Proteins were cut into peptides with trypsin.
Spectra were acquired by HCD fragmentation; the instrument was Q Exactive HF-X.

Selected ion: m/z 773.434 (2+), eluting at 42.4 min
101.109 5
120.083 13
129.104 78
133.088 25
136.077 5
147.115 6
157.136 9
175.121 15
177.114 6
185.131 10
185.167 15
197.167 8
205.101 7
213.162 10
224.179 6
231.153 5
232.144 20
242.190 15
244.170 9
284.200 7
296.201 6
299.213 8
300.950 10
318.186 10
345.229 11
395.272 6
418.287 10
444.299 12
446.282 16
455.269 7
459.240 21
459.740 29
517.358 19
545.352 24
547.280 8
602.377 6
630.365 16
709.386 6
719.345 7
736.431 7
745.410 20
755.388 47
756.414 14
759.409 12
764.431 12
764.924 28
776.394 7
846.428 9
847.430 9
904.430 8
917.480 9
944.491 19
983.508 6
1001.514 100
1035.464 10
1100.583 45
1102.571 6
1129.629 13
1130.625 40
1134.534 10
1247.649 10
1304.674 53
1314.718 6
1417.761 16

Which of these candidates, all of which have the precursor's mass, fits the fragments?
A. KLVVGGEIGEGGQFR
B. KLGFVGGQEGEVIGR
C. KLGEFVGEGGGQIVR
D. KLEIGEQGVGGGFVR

Chosen: B (KLGFVGGQEGEVIGR).

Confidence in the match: 99%
Peak identities:
m/z 175.121: y1
m/z 232.144: y2
m/z 345.229: y3
m/z 444.299: y4
m/z 630.365: y6
m/z 759.409: y7
m/z 944.491: y9
m/z 1001.514: y10
m/z 1100.583: y11
m/z 1247.649: y12
m/z 1304.674: y13
m/z 1417.761: y14
m/z 709.386: y14++
m/z 242.190: b2
m/z 299.213: b3
m/z 446.282: b4
m/z 545.352: b5
m/z 602.377: b6
m/z 1102.571: b11
m/z 1314.718: b13
m/z 983.508: y10-H2O
m/z 224.179: b2-H2O
m/z 101.109: a1
m/z 418.287: a4
m/z 517.358: a5
m/z 764.431: parent-H2O++
m/z 764.924: parent-NH3++
m/z 185.167: internal VI-CO
m/z 205.101: internal GF
m/z 213.162: internal VI
m/z 318.186: internal LGF
m/z 120.083: imm F